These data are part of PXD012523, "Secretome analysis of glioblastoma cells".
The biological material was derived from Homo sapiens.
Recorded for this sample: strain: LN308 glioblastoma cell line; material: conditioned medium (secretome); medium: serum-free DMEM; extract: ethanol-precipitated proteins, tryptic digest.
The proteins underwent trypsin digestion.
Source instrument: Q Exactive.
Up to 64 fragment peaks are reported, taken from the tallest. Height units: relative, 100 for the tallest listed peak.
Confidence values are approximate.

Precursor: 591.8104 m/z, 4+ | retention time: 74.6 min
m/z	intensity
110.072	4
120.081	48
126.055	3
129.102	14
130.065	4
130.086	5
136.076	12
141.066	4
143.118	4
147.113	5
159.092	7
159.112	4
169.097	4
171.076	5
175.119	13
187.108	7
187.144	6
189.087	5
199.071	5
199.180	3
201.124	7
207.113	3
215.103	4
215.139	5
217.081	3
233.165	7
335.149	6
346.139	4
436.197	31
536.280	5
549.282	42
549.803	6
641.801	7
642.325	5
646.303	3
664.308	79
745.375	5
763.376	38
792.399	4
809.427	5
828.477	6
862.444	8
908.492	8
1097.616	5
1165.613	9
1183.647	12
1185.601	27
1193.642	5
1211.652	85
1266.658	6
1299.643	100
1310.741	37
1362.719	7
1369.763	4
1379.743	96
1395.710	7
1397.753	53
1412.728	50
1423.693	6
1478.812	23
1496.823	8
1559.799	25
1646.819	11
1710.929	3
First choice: unidentified